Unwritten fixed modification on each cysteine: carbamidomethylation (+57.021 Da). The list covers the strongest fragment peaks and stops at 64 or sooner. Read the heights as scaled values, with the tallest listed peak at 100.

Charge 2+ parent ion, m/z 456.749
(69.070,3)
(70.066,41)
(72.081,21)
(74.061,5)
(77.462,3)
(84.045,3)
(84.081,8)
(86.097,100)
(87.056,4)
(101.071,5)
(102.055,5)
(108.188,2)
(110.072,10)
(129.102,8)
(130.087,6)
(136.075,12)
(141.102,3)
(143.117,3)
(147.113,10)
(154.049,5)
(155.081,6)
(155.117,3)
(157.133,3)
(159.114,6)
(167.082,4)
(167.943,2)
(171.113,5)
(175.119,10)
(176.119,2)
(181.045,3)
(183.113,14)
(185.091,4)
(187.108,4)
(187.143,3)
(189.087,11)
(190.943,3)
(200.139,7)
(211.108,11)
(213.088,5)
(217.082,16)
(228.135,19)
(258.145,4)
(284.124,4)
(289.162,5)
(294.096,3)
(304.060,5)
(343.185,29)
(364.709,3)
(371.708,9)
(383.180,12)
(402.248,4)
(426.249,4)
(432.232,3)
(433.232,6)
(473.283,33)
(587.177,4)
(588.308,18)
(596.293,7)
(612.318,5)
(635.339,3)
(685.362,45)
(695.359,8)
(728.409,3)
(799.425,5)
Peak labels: 86.097 -> immonium L/I, 685.362 -> y6, 70.066 -> immonium P, 473.283 -> y4, 343.185 -> y6++, 228.135 -> b2, 588.308 -> y5, 211.108 -> b2-NH3, 175.119 -> y1, 200.139 -> a2, 213.088 -> int. PD, 289.162 -> y2, 402.248 -> y3, 185.091 -> int. PD-CO, 284.124 -> int. PDA, 87.056 -> immonium N
Top candidate: INPDALNR
Estimated probability: 99%
Elemental formula: C38H65N13O13 | Calculated monoisotopic mass: 911.4825 Da | Explained intensity: 55% | Species: Toxoplasma gondii

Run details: Species: Toxoplasma gondii. Protease: trypsin. MS/MS acquired on Q Exactive HF.